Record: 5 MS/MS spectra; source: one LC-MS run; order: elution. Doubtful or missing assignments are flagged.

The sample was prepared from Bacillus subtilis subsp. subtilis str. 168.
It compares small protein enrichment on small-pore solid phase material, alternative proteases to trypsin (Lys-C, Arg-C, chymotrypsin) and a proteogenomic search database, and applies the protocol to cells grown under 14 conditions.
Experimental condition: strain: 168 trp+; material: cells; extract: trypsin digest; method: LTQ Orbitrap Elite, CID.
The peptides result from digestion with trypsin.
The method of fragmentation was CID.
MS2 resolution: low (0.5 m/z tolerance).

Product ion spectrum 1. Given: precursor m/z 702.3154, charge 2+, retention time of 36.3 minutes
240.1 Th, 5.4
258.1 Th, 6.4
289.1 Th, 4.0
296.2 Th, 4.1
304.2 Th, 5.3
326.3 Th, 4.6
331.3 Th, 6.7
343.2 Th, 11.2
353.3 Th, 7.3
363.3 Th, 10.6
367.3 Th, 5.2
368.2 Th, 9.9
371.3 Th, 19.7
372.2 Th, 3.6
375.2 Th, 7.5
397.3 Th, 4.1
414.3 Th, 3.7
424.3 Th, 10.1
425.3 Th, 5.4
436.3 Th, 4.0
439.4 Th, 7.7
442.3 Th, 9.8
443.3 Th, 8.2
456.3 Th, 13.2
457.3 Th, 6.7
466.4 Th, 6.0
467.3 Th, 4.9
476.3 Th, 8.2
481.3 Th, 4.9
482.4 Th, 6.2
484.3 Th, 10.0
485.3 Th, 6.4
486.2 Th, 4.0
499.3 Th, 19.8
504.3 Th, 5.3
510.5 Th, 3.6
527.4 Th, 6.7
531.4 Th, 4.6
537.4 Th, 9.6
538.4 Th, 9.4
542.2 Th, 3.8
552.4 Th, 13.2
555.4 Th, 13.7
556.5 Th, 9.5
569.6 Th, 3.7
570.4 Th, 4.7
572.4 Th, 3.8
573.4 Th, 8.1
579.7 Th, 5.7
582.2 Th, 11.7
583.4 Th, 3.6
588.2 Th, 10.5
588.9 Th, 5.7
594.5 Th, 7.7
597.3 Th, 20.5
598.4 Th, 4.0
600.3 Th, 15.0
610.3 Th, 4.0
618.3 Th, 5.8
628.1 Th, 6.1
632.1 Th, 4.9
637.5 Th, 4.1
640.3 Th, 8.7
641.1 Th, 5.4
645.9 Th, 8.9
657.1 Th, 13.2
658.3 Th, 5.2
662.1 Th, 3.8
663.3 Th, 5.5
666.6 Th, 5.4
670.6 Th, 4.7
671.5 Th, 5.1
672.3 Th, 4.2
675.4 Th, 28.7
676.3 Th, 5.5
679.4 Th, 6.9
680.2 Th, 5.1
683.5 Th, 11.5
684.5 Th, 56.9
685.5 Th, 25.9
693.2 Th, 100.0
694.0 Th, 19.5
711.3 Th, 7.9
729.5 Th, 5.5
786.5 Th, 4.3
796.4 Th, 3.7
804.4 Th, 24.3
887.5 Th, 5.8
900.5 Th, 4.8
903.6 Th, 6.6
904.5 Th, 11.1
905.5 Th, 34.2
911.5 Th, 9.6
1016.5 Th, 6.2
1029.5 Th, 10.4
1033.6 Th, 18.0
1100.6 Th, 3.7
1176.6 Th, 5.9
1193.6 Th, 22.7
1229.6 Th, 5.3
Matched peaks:
| m/z | ion |
|---|---|
| 304.2 | y2 +ER |
| 375.2 | y3 +A |
| 504.3 | y4 +E |
| 618.3 | y5 +N |
| 675.4 | y6 +G |
| 804.4 | y7 +E |
| 905.5 | y8 +T |
| 1033.6 | y9 +Q |
| 1193.6 | y10 +C(+57.02) |
| 597.3 | y10(2+) |
| 371.3 | b3 +(+26.02)-LAC(+57.02) |
| 499.3 | b4 +Q |
| 600.3 | b5 +T |
| 729.5 | b6 +E |
| 900.5 | b8 +GN |
| 1029.5 | b9 +E |
| 1100.6 | b10 +A |
| 1229.6 | b11 +E |
| 658.3 | y6-NH3 |
| 887.5 | y8-H2O |
| 1016.5 | y9-NH3 |
| 1176.6 | y10-NH3 |
| 481.3 | b4-H2O |
| 711.3 | b6-H2O |
| 343.2 | a3 |
| 572.4 | a5 |
| 693.2 | precursor-H2O(2+) |
| 372.2 | b3 13C |
| 676.3 | y6 13C |
Leading candidate: (+26.02)-LAC(+57.02)QTEGNEAER, probability 0.85

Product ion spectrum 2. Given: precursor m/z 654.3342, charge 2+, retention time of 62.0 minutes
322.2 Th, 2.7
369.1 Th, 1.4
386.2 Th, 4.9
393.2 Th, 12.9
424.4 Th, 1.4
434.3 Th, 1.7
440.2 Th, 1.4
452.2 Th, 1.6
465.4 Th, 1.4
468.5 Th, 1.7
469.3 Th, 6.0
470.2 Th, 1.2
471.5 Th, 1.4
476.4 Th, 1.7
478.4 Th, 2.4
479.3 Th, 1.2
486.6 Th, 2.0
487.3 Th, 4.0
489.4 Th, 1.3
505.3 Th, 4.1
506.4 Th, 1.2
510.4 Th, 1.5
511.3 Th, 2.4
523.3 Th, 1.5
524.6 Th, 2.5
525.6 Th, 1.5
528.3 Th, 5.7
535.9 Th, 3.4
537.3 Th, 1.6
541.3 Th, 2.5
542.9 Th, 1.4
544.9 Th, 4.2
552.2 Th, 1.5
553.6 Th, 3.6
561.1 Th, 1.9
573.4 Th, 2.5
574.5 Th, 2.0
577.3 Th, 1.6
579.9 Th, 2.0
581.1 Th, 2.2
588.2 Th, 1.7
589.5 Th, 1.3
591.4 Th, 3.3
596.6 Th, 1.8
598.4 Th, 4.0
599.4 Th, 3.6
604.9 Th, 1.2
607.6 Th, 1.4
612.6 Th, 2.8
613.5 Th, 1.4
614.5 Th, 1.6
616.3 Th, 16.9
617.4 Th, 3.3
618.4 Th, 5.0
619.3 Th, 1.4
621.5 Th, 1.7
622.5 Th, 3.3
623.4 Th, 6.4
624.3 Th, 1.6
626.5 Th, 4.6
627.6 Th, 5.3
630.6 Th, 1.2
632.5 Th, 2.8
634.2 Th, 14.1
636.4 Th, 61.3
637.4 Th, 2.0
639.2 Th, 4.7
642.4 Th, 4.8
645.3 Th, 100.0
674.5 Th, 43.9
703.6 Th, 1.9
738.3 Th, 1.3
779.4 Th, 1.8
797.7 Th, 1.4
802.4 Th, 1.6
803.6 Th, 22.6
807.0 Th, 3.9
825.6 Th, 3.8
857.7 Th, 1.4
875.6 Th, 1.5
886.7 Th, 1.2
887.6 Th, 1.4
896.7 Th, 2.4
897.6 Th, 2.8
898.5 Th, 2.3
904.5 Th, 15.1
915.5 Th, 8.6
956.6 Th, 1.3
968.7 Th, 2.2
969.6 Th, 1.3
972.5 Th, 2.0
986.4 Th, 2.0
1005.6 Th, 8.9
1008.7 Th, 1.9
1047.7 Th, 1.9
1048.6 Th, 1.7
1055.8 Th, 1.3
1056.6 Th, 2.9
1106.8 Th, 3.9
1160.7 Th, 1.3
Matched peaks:
| m/z | ion |
|---|---|
| 322.2 | y2 +FR |
| 393.2 | y3 +A |
| 674.5 | y6 +PAI |
| 803.6 | y7 +E |
| 904.5 | y8 +T |
| 1005.6 | y9 +T |
| 1106.8 | y10 +T |
| 505.3 | b5 |
| 634.2 | b6 +E |
| 915.5 | b9 +PAI |
| 986.4 | b10 +A |
| 386.2 | b4-H2O |
| 487.3 | b5-H2O |
| 616.3 | b6-H2O |
| 645.3 | precursor-H2O(2+) |
| 617.4 | b6-H2O 13C |
Leading candidate: (+57.02)-SGTTTEPAIAFR, probability 0.65

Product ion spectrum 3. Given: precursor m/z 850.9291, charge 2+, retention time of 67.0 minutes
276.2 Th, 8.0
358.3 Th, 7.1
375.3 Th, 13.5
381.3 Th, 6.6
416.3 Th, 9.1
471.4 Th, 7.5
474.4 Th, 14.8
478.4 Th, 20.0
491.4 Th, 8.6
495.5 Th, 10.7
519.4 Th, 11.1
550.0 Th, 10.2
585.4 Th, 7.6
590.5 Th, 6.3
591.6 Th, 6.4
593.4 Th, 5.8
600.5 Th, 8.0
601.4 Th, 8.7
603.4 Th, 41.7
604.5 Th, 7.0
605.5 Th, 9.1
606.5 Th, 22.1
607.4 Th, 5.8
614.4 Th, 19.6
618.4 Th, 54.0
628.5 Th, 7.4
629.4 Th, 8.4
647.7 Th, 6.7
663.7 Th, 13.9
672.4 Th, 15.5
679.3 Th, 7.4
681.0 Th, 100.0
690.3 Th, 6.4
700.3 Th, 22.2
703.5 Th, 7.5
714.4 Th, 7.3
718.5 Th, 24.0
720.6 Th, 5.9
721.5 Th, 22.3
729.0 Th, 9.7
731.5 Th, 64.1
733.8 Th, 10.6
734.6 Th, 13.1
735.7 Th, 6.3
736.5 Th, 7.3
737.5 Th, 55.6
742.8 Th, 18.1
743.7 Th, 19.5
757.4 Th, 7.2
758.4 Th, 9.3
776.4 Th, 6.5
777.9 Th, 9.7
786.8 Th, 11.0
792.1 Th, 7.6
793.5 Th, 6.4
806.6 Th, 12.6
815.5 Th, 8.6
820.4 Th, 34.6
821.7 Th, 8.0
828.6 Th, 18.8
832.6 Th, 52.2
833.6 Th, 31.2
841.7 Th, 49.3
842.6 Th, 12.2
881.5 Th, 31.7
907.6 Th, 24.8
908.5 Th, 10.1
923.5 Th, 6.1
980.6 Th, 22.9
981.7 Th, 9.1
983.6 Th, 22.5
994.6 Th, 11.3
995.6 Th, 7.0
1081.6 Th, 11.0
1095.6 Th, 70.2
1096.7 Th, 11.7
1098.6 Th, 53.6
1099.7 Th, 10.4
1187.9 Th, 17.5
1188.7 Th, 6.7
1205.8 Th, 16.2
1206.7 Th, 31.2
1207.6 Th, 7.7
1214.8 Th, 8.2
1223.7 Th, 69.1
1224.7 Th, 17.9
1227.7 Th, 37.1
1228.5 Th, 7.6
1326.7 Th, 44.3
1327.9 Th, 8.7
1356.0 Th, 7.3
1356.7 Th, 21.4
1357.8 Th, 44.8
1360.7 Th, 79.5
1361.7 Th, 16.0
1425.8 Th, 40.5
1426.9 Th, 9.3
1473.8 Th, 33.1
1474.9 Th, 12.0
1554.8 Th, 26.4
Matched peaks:
| m/z | ion |
|---|---|
| 276.2 | y2 +EK |
| 375.3 | y3 +V |
| 474.4 | y4 +V |
| 603.4 | y5 +E |
| 718.5 | y6 +D |
| 881.5 | y7 +Y |
| 980.6 | y8 +V |
| 1095.6 | y9 +D |
| 1223.7 | y10 +Q |
| 1360.7 | y11 +H |
| 681.0 | y11(2+) |
| 1473.8 | y12 +I |
| 737.5 | y12(2+) |
| 478.4 | b4 |
| 606.5 | b5 +Q |
| 721.5 | b6 +D |
| 820.4 | b7 +V |
| 983.6 | b8 +Y |
| 1098.6 | b9 +D |
| 550.0 | b9(2+) |
| 1227.7 | b10 +E |
| 614.4 | b10(2+) |
| 1326.7 | b11 +V |
| 1425.8 | b12 +V |
| 1554.8 | b13 +E |
| 358.3 | y3-NH3 |
| 585.4 | y5-H2O |
| 703.5 | b6-H2O |
| 1081.6 | b9-NH3 |
| 777.9 | b13(2+) or y13-H2O(2+) |
| 841.7 | precursor-H2O(2+) |
| 604.5 | y5 13C |
| 607.4 | b5 13C |
| 981.7 | y8 13C |
| 1096.7 | y9 13C |
| 1099.7 | b9 13C |
| 1224.7 | y10 13C |
| 1228.5 | b10 13C |
| 1327.9 | b11 13C |
| 1361.7 | y11 13C |
| 1426.9 | b12 13C |
| 1474.9 | y12 13C |
Leading candidate: (+57.02)-AVIHQDVYDEVVEK, probability 0.70

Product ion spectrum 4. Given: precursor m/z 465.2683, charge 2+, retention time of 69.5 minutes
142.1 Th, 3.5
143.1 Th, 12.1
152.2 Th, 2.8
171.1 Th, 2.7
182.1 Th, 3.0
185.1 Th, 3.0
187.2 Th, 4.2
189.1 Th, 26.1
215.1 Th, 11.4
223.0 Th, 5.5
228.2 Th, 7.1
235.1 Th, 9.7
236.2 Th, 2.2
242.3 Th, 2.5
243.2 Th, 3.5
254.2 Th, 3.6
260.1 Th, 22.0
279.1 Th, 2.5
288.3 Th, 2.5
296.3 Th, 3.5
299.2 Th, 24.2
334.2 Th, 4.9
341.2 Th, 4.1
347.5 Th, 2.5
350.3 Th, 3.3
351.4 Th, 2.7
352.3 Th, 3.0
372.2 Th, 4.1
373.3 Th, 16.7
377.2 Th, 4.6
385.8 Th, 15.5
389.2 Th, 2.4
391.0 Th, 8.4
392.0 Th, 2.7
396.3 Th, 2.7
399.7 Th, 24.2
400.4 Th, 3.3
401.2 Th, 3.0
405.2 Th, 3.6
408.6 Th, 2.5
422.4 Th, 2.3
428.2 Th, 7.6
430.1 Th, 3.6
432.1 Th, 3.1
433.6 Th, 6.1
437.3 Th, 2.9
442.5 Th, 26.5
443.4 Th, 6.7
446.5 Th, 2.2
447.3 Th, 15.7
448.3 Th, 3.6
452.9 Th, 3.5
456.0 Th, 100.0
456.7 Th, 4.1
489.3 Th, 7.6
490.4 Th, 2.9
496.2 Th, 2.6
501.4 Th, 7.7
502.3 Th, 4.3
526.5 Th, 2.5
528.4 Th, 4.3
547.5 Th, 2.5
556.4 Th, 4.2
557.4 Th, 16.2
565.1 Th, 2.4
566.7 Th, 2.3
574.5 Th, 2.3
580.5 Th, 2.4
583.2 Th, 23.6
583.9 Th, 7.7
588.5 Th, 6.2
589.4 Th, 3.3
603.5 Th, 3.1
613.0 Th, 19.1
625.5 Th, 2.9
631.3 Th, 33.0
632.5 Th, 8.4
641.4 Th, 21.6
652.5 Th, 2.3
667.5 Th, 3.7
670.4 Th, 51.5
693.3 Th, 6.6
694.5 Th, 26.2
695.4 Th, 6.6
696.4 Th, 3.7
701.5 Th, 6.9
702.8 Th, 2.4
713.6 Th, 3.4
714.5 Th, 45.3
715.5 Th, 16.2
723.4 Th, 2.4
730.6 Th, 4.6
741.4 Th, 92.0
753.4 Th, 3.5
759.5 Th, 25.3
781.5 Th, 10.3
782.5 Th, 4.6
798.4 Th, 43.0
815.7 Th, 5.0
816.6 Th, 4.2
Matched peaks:
| m/z | ion |
|---|---|
| 189.1 | y2 +GL |
| 260.1 | y3 +A |
| 373.3 | y4 +I |
| 631.3 | y6 +EE |
| 759.5 | y7 +K |
| 299.2 | b2 +(+57.02)-IK |
| 428.2 | b3 +E |
| 670.4 | b5 +EI |
| 741.4 | b6 +A |
| 798.4 | b7 +G |
| 399.7 | b7(2+) |
| 723.4 | b6-H2O |
| 781.5 | b7-NH3 |
| 143.1 | a1 |
| 456.0 | precursor-H2O(2+) |
| 632.5 | y6 13C |
| 782.5 | b7-NH3 13C |
Leading candidate: (+57.02)-IKEEIAGL, probability 0.65 / IK(+57.02)EEIAGL, probability 0.10

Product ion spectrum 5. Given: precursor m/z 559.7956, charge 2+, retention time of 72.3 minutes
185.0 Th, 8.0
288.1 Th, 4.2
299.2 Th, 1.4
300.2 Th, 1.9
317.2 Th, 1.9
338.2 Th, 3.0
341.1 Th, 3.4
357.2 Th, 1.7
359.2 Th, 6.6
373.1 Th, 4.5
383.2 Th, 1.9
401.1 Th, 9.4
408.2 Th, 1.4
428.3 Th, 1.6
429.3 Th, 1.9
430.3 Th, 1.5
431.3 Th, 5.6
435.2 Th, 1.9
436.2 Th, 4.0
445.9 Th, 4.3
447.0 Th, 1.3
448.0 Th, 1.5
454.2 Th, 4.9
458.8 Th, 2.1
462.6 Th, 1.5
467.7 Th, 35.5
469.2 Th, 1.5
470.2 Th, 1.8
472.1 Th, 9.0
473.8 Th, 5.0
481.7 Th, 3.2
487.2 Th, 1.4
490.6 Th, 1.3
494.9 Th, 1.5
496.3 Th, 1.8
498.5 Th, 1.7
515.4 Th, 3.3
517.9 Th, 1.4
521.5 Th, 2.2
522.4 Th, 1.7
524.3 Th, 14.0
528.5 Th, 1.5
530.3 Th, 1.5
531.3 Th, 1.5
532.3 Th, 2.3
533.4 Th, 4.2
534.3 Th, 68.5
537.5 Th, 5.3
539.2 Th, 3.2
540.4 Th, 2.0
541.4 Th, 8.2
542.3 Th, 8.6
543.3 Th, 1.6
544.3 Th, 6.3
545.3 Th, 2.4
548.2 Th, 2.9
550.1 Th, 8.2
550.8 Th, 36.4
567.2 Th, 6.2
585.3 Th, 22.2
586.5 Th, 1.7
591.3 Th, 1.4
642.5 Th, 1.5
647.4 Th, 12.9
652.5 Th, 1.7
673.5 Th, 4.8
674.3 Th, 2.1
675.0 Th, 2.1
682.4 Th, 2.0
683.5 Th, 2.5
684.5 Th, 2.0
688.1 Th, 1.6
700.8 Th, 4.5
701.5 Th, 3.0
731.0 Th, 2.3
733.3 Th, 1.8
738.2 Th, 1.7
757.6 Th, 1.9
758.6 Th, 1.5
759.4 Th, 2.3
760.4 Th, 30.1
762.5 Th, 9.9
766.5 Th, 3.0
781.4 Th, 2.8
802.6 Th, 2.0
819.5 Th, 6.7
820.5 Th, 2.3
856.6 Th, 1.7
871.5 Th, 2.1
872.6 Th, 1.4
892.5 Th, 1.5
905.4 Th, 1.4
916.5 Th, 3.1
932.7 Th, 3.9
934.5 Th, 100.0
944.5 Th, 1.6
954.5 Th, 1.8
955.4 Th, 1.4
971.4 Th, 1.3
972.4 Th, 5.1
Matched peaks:
| m/z | ion |
|---|---|
| 338.2 | y2 +YR |
| 534.3 | y4 +PV |
| 647.4 | y5 +I |
| 762.5 | y6 +D |
| 819.5 | y7 +G |
| 934.5 | y8 +N(+0.98) |
| 467.7 | y8(2+) |
| 524.3 | y9(2+) +L |
| 185.0 | b2 +AL |
| 472.1 | b5 +N(+0.98)GD |
| 585.3 | b6 +I |
| 682.4 | b7 +P |
| 781.4 | b8 +V |
| 401.1 | y7-H2O(2+) |
| 454.2 | b5-H2O |
| 567.2 | b6-H2O |
| 550.8 | precursor-H2O(2+) |
| 820.5 | y7 13C |
Leading candidate: ALN(+0.98)GDIPVYR, probability 0.99